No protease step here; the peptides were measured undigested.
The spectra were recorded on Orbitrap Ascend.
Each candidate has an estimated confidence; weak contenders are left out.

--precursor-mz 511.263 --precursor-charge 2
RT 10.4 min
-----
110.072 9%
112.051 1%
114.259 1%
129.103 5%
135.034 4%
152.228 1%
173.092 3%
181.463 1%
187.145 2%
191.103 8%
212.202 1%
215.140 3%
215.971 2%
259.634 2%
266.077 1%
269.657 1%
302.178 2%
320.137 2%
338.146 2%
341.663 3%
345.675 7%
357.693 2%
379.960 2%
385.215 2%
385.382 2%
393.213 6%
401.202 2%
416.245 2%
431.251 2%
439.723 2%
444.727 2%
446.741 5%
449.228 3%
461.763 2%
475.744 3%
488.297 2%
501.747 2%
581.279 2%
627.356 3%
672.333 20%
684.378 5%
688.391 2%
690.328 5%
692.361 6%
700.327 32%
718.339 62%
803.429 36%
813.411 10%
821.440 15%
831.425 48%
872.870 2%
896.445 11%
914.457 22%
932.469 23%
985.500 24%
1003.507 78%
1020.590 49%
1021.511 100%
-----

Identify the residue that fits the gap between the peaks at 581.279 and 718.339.
Gap: 137.060 | Match: histidine (H) | Residue mass: 137.059

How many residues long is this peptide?
The peptide is 9 residues long.

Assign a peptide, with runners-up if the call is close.
EAHRSHLTA (confidence 0.99)

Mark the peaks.
110.072 is imm(H), 173.092 is a2, 187.145 is internal-LT-CO, 191.103 is y2, 215.140 is internal-LT, 320.137 is b3-H2O, 338.146 is b3, 446.741 is y8(2+), 581.279 is b5, 684.378 is y6, 700.327 is b6-H2O, 718.339 is b6, 803.429 is y7-H2O, 813.411 is b7-H2O, 821.440 is y7, 831.425 is b7, 914.457 is b8-H2O, 932.469 is b8

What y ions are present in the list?
y2, y6, y7 and y8.

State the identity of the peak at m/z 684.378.
For m/z 684.378, the assignment is y6: the last 6 residues (RSHLTA), charge 1+.